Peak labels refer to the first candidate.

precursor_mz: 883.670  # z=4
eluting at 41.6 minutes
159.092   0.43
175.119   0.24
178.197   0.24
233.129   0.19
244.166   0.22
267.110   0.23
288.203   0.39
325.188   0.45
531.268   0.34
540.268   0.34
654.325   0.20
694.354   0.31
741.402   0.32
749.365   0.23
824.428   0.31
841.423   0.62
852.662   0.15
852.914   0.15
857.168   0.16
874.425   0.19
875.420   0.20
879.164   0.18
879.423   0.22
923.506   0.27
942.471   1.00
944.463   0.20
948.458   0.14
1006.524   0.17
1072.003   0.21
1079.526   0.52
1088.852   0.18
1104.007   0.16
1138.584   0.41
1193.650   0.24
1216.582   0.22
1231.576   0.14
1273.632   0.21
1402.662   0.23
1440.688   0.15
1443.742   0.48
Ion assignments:
942.471,y7+
841.423,y6+
1079.526,y8+
159.092,imm(W)
1138.584,b10+
288.203,y2+
540.268,y8++
531.268,y8-H2O++
694.354,y5+
923.506,b8+
175.119,y1+
749.365,y11-H2O++
267.110,int(EH)
1402.662,y10+
1216.582,y9+
879.423,precursor-NH3++++
654.325,b11-NH3++
233.129,a2+
879.164,precursor-H2O++++
1006.524,b9-H2O+
Peptide matches:
  YPIEHGIITNWDDM[Oxidation]EK[Carboxymethyl]IWHHTFYNELR 30%
  other 70%
Neutral mass: 3530.651 Da

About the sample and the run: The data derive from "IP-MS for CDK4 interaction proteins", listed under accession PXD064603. Derived from Homo sapiens. Protease: trypsin. Data were collected with HCD fragmentation on Orbitrap Fusion Lumos.